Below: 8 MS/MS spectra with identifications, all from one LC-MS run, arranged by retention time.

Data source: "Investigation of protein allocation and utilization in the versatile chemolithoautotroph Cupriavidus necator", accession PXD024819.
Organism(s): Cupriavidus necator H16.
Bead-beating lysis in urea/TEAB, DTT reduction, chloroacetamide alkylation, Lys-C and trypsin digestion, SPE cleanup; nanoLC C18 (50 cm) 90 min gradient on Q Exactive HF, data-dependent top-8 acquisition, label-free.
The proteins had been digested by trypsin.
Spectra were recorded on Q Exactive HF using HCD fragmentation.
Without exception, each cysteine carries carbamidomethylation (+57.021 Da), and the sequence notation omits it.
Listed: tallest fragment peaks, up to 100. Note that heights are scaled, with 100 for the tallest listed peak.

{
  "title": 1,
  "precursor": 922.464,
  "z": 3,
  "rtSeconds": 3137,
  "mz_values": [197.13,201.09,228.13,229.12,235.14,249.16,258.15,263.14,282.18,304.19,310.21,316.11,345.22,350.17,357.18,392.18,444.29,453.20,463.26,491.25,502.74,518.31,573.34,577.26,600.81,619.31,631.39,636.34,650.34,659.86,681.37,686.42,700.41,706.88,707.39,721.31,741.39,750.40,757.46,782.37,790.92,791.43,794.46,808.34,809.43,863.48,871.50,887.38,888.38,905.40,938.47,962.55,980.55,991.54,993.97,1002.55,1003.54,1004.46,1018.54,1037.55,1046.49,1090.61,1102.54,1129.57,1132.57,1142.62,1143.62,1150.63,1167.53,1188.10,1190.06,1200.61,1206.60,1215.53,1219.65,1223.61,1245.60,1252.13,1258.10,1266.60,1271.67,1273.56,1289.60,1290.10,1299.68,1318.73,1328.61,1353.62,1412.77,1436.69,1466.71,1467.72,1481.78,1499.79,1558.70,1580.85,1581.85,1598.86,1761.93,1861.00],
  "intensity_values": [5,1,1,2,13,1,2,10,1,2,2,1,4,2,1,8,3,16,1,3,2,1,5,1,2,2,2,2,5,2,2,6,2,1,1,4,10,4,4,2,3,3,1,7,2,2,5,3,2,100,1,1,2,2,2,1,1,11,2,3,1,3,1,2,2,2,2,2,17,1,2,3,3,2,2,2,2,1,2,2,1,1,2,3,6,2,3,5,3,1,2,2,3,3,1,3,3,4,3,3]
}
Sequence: YVEVQYPHLAVISVYVPSGSSGEER
Confidence: 0.99
Bond coverage: 16 of 24
Stretches of unproven order: Y1-V2, P7-L9, G19-S20, S21-R25
Explained peaks: y9+ at 905.40, y11+ at 1167.53, y9++ at 453.20, a2+ at 235.14, y10+ at 1004.46, b13-H2O++ at 741.39, b2+ at 263.14, b3+ at 392.18, y8+ at 808.34, b11+ at 1299.68, y13+ at 1353.62, internal VP at 197.13, b11++ at 650.34, y7+ at 721.31, b13++ at 750.40, b14+ at 1598.86, b10+ at 1200.61, b15+ at 1761.93, b12+ at 1412.77, b16+ at 1861.00, b4+ at 491.25, b14-H2O+ isotope at 1581.85, y9-H2O+ at 887.38, b14-H2O++ isotope at 791.43, b13-H2O+ at 1481.78, b14-H2O+ at 1580.85, b13+ at 1499.79, b14-H2O++ at 790.92, b5+ at 619.31, y10++ at 502.74, b10++ at 600.81, b6+ at 782.37, y9-NH3+ at 888.38, b9+ at 1129.57, internal SVY at 350.17, y12+ at 1266.60, internal PHLAVI at 631.39, y14+ isotope at 1467.72, y14+ at 1466.71, internal VE at 229.12, internal PHLAV at 518.31, internal GEE at 316.11, a4+ at 463.26, b12++ isotope at 707.39, internal EVQ at 357.18, b12++ at 706.88, y5+ at 577.26, y23++ at 1252.13, internal VQ at 228.13
Likely co-fragmented peptide: SVAEDYLGGHGEITEGMM[+15.9949]NAIEVGIR/3 at m/z 922.10, with b3+ at 258.15, y3+ at 345.22, y4+ at 444.29, y5+ at 573.34, y6+ at 686.42, y7+ at 757.46, y8+ at 871.50, y9+ at 1018.54, y11+ at 1206.60, b12+ at 1215.53, b13+ at 1328.61, y13+ at 1436.69, b15+ at 1558.70

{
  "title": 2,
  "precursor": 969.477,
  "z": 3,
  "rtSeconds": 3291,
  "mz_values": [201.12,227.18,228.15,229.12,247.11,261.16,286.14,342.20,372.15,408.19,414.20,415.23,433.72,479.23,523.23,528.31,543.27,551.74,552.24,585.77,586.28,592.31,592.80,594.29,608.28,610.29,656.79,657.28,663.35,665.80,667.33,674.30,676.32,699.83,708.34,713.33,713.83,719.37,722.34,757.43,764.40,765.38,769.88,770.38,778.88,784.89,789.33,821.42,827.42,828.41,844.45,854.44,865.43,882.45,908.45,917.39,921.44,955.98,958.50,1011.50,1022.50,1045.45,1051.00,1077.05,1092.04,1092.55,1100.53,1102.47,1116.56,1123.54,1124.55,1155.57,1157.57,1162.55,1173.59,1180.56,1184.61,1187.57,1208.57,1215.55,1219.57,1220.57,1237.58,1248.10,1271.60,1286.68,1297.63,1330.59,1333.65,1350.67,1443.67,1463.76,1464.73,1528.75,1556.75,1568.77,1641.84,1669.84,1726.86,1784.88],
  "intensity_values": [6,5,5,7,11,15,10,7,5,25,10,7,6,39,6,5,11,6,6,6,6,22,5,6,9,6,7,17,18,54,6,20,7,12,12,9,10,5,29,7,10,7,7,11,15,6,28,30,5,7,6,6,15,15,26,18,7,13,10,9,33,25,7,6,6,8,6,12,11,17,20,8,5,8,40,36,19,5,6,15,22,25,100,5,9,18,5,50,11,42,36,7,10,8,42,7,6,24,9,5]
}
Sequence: AREWMDQQGLDLLLGGTNSGTALAM[+15.9949]NK
Confidence: 0.99
Bond coverage: 23 of 26
Source protein: ABC transporter substrate-binding protein (H16_A3660, Q0K5K4)
Stretches of unproven order: A1-R2, E3-W4, N26-K27
Explained peaks: y13+ at 1237.58, b11++ at 665.80, b11+ at 1330.59, b13+ at 1556.75, y14+ at 1350.67, y13-CH4SO+ at 1173.59, y4+ at 479.23, y12+ at 1180.56, b12+ at 1443.67, y10+ at 1022.50, y8+ at 821.42, b12++ at 722.34, b6+ at 789.33, y9+ at 908.45, b8+ at 1045.45, y13-NH3+ at 1220.57, y3+ at 408.19, b14+ at 1669.84, y5+ at 592.31, y13-H2O+ at 1219.57, b5+ at 674.30, y11+ isotope at 1124.55, b7+ at 917.39, y6+ at 663.35, y14-CH4SO+ at 1286.68, y11+ at 1123.54, b5-NH3+ at 657.28, y2+ at 261.16, b10+ at 1215.55, b13++ at 778.88, b9+ at 1102.47, y12-CH4SO+ at 1116.56, y14-NH3+ at 1333.65, b13-H2O++ isotope at 770.38, b4+ at 543.27, internal GLD at 286.14, y10-CH4SO+ at 958.50, b12-NH3++ at 713.83, internal QGLD at 414.20, y7+ at 764.40, b15+ at 1726.86, b12-H2O++ at 713.33, b10++ at 608.28, y12-H2O+ at 1162.55, a13+ at 1528.75, internal LD at 229.12, y8-CH4SO+ at 757.43, y4-CH4SO+ at 415.23, b11-H2O++ at 656.79, y15+ at 1463.76, b13-H2O++ at 769.88, internal LDL at 342.20, y9-CH4SO+ at 844.45, y14-NH3++ at 667.33, a14+ at 1641.84, b8++ at 523.23, internal LD-CO at 201.12, b9++ isotope at 552.24, y13-H2O++ at 610.29, b9++ at 551.74, y5-CH4SO+ at 528.31, internal LL at 227.18, a10+ at 1187.57, b2+ at 228.15, internal DQQ at 372.15

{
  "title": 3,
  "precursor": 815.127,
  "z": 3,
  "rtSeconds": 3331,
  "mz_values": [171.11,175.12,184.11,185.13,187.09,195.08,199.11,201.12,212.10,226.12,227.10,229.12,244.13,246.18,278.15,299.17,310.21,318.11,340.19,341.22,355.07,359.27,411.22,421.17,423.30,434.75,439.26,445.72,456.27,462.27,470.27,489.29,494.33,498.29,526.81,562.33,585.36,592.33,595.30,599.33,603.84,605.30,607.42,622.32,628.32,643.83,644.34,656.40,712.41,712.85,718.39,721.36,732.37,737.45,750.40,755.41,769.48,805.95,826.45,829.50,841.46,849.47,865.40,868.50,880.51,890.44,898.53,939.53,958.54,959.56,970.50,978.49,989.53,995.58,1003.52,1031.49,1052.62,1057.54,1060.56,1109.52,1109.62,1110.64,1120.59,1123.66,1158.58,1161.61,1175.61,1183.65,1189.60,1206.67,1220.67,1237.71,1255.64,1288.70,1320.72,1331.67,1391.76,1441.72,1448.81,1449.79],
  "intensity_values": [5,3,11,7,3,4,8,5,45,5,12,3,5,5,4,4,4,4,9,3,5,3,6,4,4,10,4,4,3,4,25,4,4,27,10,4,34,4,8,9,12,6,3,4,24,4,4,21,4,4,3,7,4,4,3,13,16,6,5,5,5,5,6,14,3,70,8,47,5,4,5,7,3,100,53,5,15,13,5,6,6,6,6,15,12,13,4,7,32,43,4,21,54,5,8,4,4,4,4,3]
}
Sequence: MADKPLVLALANPNPEIAPELVK
Confidence: 0.99
Bond coverage: 15 of 22
Source protein: Malic enzyme (NAD-binding) (maeA, Q0K6Z3)
Stretches of unproven order: M1-D3, K4-V7, P19-E20, V22-K23
Explained peaks: y9+ at 995.58, b9+ at 939.53, internal NP at 212.10, y11+ at 1206.67, y5+ at 585.36, y9++ at 498.29, b9++ at 470.27, b12+ at 1237.71, y6+ at 656.40, y7+ at 769.48, b10+ at 1052.62, b11+ at 1123.66, b8+ at 868.50, b7+ at 755.41, y11++ at 603.84, internal PE at 227.10, internal NP-CO at 184.11, b10++ at 526.81, b8++ at 434.75, internal PEI at 340.19, y8+ at 898.53, internal PE-CO at 199.11, y12+ at 1320.72, internal LA at 185.13, y10+ at 1109.62, internal PEIA at 411.22, y2+ at 246.18, internal DK at 244.13, internal PNPEIA at 622.32, internal LAN at 299.17, b11++ at 562.33, internal PLVLA at 494.33, y13+ at 1391.76, b14+ at 1448.81, internal PLVL at 423.30, internal PELV at 439.26, b3+ at 318.11, internal PLV at 310.21, y9-H2O++ at 489.29, b12-NH3+ at 1220.67, y8-H2O+ at 880.51, y3+ at 359.27, internal PLVLAL at 607.42
Likely co-fragmented peptide: GRDIYLGDIWPTSEEIHALMK/3 at m/z 815.41, with y2+ at 278.15, y4+ at 462.27, y5+ at 599.33, b5+ at 605.30, y6+ at 712.41, b6+ at 718.39, y7+ at 841.46, b8+ at 890.44, y8+ at 970.50, b9+ at 1003.52, y9+ at 1057.54, y10+ at 1158.58, b10+ at 1189.60, y11+ at 1255.64, y12+ at 1441.72

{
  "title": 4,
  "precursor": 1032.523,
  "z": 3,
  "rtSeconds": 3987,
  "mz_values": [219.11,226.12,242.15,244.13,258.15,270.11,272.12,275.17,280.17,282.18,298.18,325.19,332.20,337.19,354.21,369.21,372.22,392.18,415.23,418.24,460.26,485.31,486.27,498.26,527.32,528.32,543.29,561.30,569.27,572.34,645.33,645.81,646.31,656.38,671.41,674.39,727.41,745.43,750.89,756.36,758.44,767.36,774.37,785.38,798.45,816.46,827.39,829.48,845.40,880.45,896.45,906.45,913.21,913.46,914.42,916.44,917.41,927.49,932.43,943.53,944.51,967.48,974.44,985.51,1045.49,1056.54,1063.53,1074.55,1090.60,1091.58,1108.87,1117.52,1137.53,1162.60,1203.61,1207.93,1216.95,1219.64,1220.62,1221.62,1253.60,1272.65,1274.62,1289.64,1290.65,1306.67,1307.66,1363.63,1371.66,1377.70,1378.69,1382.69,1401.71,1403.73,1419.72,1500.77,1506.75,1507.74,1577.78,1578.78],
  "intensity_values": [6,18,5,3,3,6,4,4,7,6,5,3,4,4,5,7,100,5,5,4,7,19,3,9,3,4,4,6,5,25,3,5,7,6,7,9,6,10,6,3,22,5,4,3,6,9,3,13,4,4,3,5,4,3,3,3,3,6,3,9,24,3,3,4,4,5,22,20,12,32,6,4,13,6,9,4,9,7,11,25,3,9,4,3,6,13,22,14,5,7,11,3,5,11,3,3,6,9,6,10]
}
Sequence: FALQTLAAEEFPTVAEASEFNASVSLPQK
Confidence: 0.99
Bond coverage: 24 of 28
Source protein: Beta sliding clamp (dnaN, Q0KFR7)
Stretches of unproven order: F1-A2, P12-T13, Q28-K29
Explained peaks: y3+ at 372.22, b11+ at 1221.62, y5+ at 572.34, y7+ at 758.44, b10+ at 1074.55, y4+ at 485.31, internal PQ at 226.12, y12+ at 1306.67, y8+ at 829.48, y10+ at 1090.60, y13+ isotope at 1378.69, y15+ isotope at 1578.78, b7+ at 745.43, internal PTVAE at 498.26, y14+ isotope at 1507.74, y9+ at 943.53, b8+ at 816.46, b11-H2O+ at 1203.61, b6+ at 674.39, internal PTVA at 369.21, y13+ at 1377.70, internal PTV-H2O at 280.17, b4+ at 460.26, y11+ at 1219.64, y6+ at 671.41, b6-H2O+ at 656.38, b2+ at 219.11, b7-H2O+ at 727.41, b8-H2O+ at 798.45, y14+ at 1506.75, b9-H2O+ at 927.49, y15+ at 1577.78, b5+ at 561.30, internal PTV at 298.18, internal LQ at 242.15, b10-H2O+ at 1056.54, y3-H2O+ at 354.21, b13-H2O+ at 1401.71, b3+ at 332.20, y2+ at 275.17, b5-H2O+ at 543.29, internal AAE at 272.12, y17-H2O++ at 880.45, b13+ at 1419.72, y2-NH3+ at 258.15, y26++ at 1382.69, y12-NH3+ at 1289.64, b14-H2O+ at 1500.77

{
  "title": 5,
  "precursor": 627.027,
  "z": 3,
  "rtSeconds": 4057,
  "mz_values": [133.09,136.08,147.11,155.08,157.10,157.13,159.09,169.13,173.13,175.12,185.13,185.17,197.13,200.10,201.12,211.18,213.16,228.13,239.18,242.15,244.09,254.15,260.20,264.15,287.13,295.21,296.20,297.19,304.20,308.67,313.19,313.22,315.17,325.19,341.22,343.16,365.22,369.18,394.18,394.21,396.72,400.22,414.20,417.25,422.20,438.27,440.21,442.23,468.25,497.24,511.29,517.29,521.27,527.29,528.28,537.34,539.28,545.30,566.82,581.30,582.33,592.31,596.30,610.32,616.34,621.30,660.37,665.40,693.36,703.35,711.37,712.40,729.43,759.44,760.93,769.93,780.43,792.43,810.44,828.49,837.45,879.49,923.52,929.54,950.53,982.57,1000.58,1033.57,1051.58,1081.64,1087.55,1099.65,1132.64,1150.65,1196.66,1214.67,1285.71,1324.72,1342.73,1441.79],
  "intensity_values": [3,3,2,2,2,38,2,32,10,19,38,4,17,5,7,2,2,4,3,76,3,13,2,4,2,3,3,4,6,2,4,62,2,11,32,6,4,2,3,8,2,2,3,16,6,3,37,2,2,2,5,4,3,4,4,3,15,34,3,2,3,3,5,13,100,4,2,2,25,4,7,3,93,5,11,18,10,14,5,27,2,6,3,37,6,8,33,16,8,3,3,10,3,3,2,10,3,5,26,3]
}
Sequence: ALGVPVGADVATVLAQIER
Confidence: 0.99
Bond coverage: 16 of 18
Source protein: Glucose-6-phosphate isomerase (pgi, A0A367PP89)
Stretches of unproven order: A1-L2, I17-E18
Explained peaks: y5+ at 616.34, y6+ at 729.43, b3+ at 242.15, a4+ at 313.22, b2+ at 185.13, a2+ at 157.13, internal PVGAD at 440.21, y8+ at 929.54, y4+ at 545.30, y9+ at 1000.58, internal VP-CO at 169.13, b4+ at 341.22, y7+ at 828.49, y13+ at 1342.73, y1+ at 175.12, y15++ at 769.93, internal VP at 197.13, b12-H2O+ at 1033.57, y3+ at 417.25, internal PVGADV at 539.28, internal GVP at 254.15, internal PVGA at 325.19, y15-H2O++ at 760.93, y11+ at 1214.67, internal TV-CO at 173.13, y10+ at 1099.65, b9+ at 780.43, b12+ at 1051.58, y9-H2O+ at 982.57, internal TV at 201.12, b11+ at 950.53, b10+ at 879.49, internal VGAD at 343.16, y13-H2O+ at 1324.72, internal AQ at 200.10, y4-NH3+ at 528.28, internal VGA at 228.13, y4-H2O+ at 527.29, y4-H2O++ at 264.15, y6++ at 365.22, internal VL-CO at 185.17, internal LAQ at 313.19, b13+ at 1150.65, y12+ at 1285.71, y6-NH3+ at 712.40, y10-H2O+ at 1081.64, y14+ at 1441.79, b6+ at 537.34, internal VPV at 296.20, b5+ at 438.27, b13-H2O+ at 1132.64, internal GAD at 244.09, internal GV at 157.10, y2-NH3+ at 287.13, internal VL at 213.16, y11-H2O+ at 1196.66, y3-NH3+ at 400.22, internal AQIE at 442.23, y5++ at 308.67, b8+ at 665.40
Likely co-fragmented peptide: FVM[+15.9949]LNPSDSIVDWVLK/3 at m/z 626.99, with y1+ at 147.11, y2+ at 260.20, b3+ at 394.18, b5+ at 621.30, y5+ at 660.37, y6+ at 759.44

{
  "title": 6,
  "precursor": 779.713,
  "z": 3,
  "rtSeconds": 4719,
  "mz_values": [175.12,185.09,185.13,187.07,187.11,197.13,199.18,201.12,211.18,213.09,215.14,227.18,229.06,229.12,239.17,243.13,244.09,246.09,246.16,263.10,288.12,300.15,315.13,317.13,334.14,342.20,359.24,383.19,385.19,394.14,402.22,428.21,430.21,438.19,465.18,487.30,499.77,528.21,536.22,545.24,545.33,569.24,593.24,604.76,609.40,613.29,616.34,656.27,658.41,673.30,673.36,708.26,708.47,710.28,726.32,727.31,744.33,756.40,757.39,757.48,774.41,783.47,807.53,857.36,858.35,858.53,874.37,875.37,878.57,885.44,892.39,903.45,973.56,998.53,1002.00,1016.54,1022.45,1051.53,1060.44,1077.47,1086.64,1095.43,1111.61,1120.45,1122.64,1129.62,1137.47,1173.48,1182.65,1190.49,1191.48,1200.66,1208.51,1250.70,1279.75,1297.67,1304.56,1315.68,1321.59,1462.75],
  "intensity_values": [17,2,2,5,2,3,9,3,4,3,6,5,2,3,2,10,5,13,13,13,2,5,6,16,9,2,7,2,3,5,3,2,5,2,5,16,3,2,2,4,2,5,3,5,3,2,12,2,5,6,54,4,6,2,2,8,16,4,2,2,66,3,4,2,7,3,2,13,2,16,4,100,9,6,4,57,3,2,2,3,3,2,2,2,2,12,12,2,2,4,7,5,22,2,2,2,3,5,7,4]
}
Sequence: MNALDQAMFDALIETGEQLAR
Confidence: 0.99
Bond coverage: 19 of 20
Source protein: Enoyl-CoA hydratase (H16_A3594, Q0K5R9)
Stretches of unproven order: M1-N2
Explained peaks: y8+ at 903.45, y7+ at 774.41, y9+ at 1016.54, y6+ at 673.36, b11+ at 1208.51, y1+ at 175.12, b7+ at 744.33, b3+ at 317.13, y8-H2O+ at 885.44, y4+ at 487.30, internal FD at 263.10, b2+ at 246.09, y2+ at 246.16, b8+ at 875.37, y5+ at 616.34, b10+ at 1137.47, y10+ at 1129.62, internal IE at 243.13, internal LI-CO at 199.18, internal FDA at 334.14, b7-NH3+ at 727.31, b8-NH3+ at 858.35, y3+ at 359.24, b12+ at 1321.59, b11-NH3+ at 1191.48, b6+ at 673.30, internal IE-CO at 215.14, y9-H2O+ at 998.53, internal DQA at 315.13, internal ALD at 300.15, internal MFD at 394.14, b4+ at 430.21, internal AMFD at 465.18, y11+ at 1200.66, y12+ at 1315.68, internal LI at 227.18, internal DA at 187.07, internal DQ at 244.09, b5+ at 545.24, b11-H2O+ at 1190.49, y18-H2O++ at 1002.00, y7-H2O+ at 756.40, y13+ at 1462.75, b12-NH3+ at 1304.56, b9+ at 1022.45, y9-H2O++ at 499.77, internal LD at 229.12, a4+ at 402.22, internal LD-CO at 201.12, b7-H2O+ at 726.32, internal AL at 185.13, y12-H2O+ at 1297.67, y7-NH3+ at 757.39, b8-H2O+ at 857.36, b10-NH3+ at 1120.45, b2-NH3+ at 229.06, internal ALDQ at 428.21, b6-NH3+ at 656.27, y10-H2O+ at 1111.61, internal ETG at 288.12, b5-NH3+ at 528.21, y11-H2O+ at 1182.65

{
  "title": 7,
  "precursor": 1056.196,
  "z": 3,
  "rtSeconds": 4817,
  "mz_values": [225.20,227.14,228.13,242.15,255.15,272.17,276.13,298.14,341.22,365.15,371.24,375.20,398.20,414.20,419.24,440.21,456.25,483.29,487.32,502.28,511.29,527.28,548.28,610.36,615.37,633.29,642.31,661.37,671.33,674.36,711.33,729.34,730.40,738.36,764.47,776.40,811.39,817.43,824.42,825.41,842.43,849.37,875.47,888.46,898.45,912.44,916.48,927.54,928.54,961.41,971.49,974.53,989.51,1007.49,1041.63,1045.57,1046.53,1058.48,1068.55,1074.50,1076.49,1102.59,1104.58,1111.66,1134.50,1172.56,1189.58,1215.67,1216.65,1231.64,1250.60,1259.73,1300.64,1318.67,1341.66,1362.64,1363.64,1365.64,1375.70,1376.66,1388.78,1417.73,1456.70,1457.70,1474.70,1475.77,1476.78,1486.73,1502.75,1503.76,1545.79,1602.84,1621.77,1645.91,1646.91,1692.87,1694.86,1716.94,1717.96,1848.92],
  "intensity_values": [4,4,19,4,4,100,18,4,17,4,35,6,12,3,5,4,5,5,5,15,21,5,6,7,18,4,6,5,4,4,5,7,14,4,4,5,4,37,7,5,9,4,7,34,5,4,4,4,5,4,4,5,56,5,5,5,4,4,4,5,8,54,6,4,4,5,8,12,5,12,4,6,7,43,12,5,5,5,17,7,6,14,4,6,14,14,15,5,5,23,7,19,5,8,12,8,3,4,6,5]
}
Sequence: NLIDADSLSM[+15.9949]IEGVFQVSELTASDIMVPR
Confidence: 0.99
Bond coverage: 23 of 28
Source protein: Magnesium and cobalt efflux protein CorC (corC, Q0KE96)
Stretches of unproven order: N1-L2, S9-M10, E12-V14, P28-R29
Explained peaks: y2+ at 272.17, y9+ at 989.51, y10+ at 1102.59, y12+ at 1318.67, y7+ at 817.43, y3+ at 371.24, y8+ at 888.46, b2+ at 228.13, internal FQ at 276.13, y5+ at 615.37, b3+ at 341.22, y4+ at 502.28, y6+ at 730.40, y13+ at 1417.73, y11+ at 1231.64, b8+ at 842.43, b11+ at 1189.58, b10+ at 1076.49, y15+ at 1692.87, b8-H2O+ at 824.42, y14+ at 1545.79, b7+ at 729.34, b6+ at 642.31, internal VFQ at 375.20, b14-H2O+ isotope at 1457.70, b17+ at 1848.92, b4+ at 456.25, b7-H2O+ at 711.33, b15+ at 1621.77, b5+ at 527.28, b14-H2O+ at 1456.70, y2-NH3+ at 255.15, y9-H2O+ at 971.49, b10-H2O+ at 1058.48

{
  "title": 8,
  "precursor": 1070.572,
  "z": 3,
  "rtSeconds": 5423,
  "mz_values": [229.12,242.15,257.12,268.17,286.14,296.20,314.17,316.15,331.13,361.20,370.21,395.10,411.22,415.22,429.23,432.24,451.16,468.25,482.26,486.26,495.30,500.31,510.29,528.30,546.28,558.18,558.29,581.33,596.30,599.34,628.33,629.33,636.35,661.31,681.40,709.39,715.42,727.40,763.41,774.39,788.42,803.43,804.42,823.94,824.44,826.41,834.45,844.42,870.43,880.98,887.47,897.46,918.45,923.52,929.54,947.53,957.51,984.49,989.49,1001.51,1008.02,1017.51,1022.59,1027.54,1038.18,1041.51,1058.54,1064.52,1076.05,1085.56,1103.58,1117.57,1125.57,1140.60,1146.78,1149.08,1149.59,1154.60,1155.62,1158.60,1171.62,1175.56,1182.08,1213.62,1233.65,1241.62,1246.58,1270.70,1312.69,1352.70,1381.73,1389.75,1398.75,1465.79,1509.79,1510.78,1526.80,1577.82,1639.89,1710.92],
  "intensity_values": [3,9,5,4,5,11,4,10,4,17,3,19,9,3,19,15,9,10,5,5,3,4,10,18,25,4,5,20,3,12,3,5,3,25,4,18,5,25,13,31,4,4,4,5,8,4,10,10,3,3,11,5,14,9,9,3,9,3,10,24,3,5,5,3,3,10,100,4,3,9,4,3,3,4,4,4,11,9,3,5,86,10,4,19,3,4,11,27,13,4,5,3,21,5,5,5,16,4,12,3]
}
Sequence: LTVDVAQPVVFDASQLQQVLGNLLDNAWR
Confidence: 0.99
Bond coverage: 20 of 28
Source protein: histidine kinase (H16_A3238, Q0K6Q8)
Stretches of unproven order: L1-D4, F11-Q15, W28-R29
Explained peaks: y9+ at 1058.54, y10+ at 1171.62, y6+ at 774.39, y11+ at 1270.70, b7+ at 727.40, y4+ at 546.28, y5+ at 661.31, y8+ at 1001.51, y12+ at 1398.75, b6-H2O+ at 581.33, b4+ at 429.23, b7-H2O+ at 709.39, b5+ at 528.30, y2+ at 361.20, y13+ at 1526.80, y3+ at 432.24, b6+ at 599.34, y14+ at 1639.89, b3-H2O+ at 296.20, y7+ at 887.47, b5-H2O+ at 510.29, y9-NH3+ at 1041.51, internal TVD at 316.15, b9+ at 923.52, internal QL at 242.15, y10-NH3+ at 1154.60, y19-H2O++ at 1085.56, b4-H2O+ at 411.22, b8+ at 824.44, internal PVVFD at 558.29, y12-NH3+ at 1381.73, y13-NH3+ isotope at 1510.78, internal QQ at 257.12, internal DVA at 286.14, b10+ at 1022.59, y13-NH3+ at 1509.79, internal PVVFDA at 629.33, a5+ at 500.31, internal VDV at 314.17, internal QLQ at 370.21, internal TVDV at 415.22, y8-NH3+ at 984.49, internal LD at 229.12, y22-NH3++ at 1233.65